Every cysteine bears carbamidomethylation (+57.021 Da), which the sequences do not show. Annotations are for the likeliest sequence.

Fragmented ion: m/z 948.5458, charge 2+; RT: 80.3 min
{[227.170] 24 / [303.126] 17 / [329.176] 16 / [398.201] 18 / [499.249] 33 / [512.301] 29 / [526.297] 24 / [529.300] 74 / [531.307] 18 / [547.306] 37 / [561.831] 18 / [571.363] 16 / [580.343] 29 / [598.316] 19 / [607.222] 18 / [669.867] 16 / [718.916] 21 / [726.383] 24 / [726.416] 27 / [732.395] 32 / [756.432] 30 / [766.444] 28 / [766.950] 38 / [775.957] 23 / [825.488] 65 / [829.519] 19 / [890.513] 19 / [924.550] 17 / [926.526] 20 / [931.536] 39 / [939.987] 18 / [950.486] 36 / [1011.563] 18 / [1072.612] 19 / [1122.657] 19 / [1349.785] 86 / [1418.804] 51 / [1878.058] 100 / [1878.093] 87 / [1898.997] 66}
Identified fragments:
- b5, 529.300
- y5, 547.306
- y7-H2O, 756.432
- y9-H2O, 926.526
- y10, 1072.612
- b11, 1122.657
- b13, 1349.785
- b14-H2O, 1418.804
Top hit: IITNSPVVQGINISLLNT
Chance of being right: 60%
Runners-up: none

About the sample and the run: The analysed material came from Flavobacterium johnsoniae. The sample: medium: CYE medium. Protein cleavage by trypsin. Spectra were acquired on timsTOF Pro.